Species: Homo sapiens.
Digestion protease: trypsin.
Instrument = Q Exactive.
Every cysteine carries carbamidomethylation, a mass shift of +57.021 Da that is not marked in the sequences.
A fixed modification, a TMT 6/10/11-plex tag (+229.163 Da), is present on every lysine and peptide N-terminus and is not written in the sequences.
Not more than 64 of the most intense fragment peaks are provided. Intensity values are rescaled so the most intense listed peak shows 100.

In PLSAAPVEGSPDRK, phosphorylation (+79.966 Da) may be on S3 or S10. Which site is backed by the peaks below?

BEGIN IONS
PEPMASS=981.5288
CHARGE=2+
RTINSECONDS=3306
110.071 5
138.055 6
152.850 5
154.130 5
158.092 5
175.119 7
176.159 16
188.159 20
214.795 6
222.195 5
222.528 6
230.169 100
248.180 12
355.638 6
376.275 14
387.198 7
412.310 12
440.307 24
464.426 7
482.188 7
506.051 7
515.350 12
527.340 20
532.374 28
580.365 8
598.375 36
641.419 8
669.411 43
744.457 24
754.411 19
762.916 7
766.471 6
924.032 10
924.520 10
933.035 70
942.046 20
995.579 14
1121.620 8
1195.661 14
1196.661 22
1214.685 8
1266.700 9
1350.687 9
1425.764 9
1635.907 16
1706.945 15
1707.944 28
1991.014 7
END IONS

The peptide is PLSAAPVEGS[Phospho]PDRK, with the modification on S10. Putting the modification on S10 matches b3+ at 527.340, b4+ at 598.375 and b5+ at 669.411; putting it on S3 does not.

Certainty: 99%
Marked peaks:
  230.17 cleaved tag
  376.28 y1+
  412.31 a2+
  440.31 b2+
  515.35 y2-NH3+
  527.34 b3+
  532.37 y2+
  580.37 b4-H2O+
  598.38 b4+
  641.42 a5+
  669.41 b5+
  744.46 y4+
  766.47 b6+
  1195.66 y9-H3PO4+
  1266.70 y10-H3PO4+